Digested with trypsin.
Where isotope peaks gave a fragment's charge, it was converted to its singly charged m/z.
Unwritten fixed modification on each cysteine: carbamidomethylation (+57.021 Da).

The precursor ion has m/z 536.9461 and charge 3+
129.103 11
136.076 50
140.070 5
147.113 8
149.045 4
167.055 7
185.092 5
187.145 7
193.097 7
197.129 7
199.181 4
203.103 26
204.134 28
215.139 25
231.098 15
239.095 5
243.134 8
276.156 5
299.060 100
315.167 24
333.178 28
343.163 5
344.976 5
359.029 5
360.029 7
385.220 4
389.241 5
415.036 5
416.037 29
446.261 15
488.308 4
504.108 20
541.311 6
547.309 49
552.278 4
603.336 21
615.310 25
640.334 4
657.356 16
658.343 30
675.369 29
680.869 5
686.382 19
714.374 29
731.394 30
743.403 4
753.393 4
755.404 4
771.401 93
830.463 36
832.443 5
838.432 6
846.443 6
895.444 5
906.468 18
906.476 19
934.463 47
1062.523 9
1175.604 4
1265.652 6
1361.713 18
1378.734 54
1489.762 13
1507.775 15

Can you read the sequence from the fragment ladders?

The precursor at m/z 536.9461, charge 3+, has a neutral mass of 1607.816 Da.

y ladder, starting at 19.018 for water plus a proton, read from the C-terminus:
y1 147.113: +128.095 = K
y2 204.134: +57.021 = G
y3 333.178: +129.044 = E
y4 446.261: +113.083 = L/I
y5 547.309: +101.048 = T
y6 675.369: +128.060 = Q
y7 838.432: +163.063 = Y
y(n) 1265.652: +427.220 = an open gap
y(n) 1378.734: +113.082 = L/I
y(n) 1507.775: +129.041 = E
From the last y ion to the intact peptide (MH+): 101.05 = T

Here is the b series, read from the N-terminus and starting from a proton (1.007):
b2 231.098: +230.091 = maybe E + T, or M + V; order not shown
b(n) 615.310: +384.212 = an open gap
b(n) 714.374: +99.064 = V
b(n) 771.401: +57.027 = G
b(n) 934.463: +163.062 = Y
b(n) 1062.523: +128.060 = Q

The complement of y 1265.652 lies 271.13 from b 615.310: maybe D + R; order not shown

Result: TEL[271.13]VGYQTLEGK, incomplete where a mass is shown. Any L could be I.

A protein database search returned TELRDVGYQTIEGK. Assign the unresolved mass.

Gap 271.13 -> RD (271.128)
Calculated mass 1607.816 Da; observed 1607.816 Da.

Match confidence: confident
Ion assignments: 129.103 is y1-H2O, 136.076 is Imm-Y, 147.113 is y1, 187.145 is internal TI-CO, 197.129 is internal TI-H2O, 203.103 is a2, 204.134 is y2, 215.139 is internal TI, 231.098 is b2, 243.134 is internal EL, 315.167 is y3-H2O, 333.178 is y3, 385.220 is internal LRD, 446.261 is y4, 547.309 is y5, 615.310 is b5, 657.356 is y6-H2O, 658.343 is y6-NH3, 675.369 is y6, 680.869 is y12-H2O 2+, 686.382 is a6, 714.374 is b6, 743.403 is a7, 753.393 is b7-H2O, 771.401 is b7, 838.432 is y7, 906.468 is a8, 934.463 is b8, 1062.523 is b9, 1265.652 is y11, 1361.713 is y12-NH3, 1378.734 is y12, 1489.762 is y13-H2O, 1507.775 is y13